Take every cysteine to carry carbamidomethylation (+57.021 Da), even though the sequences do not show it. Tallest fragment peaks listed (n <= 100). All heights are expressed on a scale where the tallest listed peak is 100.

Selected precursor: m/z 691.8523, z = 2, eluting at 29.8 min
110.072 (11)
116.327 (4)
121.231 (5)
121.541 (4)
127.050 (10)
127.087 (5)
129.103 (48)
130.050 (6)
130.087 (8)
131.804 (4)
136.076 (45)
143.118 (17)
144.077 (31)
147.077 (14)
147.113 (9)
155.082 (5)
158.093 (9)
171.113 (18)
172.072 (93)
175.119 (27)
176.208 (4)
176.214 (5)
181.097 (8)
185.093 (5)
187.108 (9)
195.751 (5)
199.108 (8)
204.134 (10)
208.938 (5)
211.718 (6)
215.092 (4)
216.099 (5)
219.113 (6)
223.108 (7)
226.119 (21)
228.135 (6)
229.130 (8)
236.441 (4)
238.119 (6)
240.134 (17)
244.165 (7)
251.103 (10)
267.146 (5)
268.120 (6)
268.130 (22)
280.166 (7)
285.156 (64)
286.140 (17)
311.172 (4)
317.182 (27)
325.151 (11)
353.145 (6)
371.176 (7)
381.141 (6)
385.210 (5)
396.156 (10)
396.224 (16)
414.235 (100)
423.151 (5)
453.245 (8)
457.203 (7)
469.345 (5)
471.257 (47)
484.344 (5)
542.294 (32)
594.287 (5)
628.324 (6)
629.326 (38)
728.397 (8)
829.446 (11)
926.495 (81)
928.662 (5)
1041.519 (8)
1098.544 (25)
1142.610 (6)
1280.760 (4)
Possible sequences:
- NGIGDPTVSAGPP(ox)GK (0.90)
Chemical formula: C58H95N17O22
Calculated monoisotopic mass: 1381.6838 Da
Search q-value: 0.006
Species: Mus musculus
Measured neutral mass: 1381.690 Da
Order not shown by the fragments: N1-G2
Assignments:
y1: 147.113
y2: 204.134
y3: 317.182
y4: 414.235
y5: 471.257
y6: 542.294
y7: 629.326
y8: 728.397
y9: 829.446
y10: 926.495
y11: 1041.519
y12: 1098.544
b2: 172.072
b3: 285.156
b5: 457.203
y1-H2O: 129.103
y1-NH3: 130.087
y2-NH3: 187.108
y4-H2O: 396.224
b3-H2O: 267.146
b3-NH3: 268.130
b4-NH3: 325.151
a2: 144.077
internal GP-CO: 127.087
internal GI-CO: 143.118
internal GP: 155.082
internal GI: 171.113
internal PT-H2O: 181.097
internal PT: 199.108
internal SAG: 216.099
internal AGP: 226.119
internal GIG: 228.135
internal IGD: 286.140
internal PTVS: 385.210

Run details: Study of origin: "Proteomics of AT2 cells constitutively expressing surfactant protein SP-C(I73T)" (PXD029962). Source species: Mus musculus. Sample details: strain: C57BL/6J; material: isolated lung alveolar type 2 cells; genotype: Sftpc I73T knock-in (I73T/CreERT). The peptides come from proteins digested with trypsin. Fragmentation: HCD; instrument: Q Exactive HF.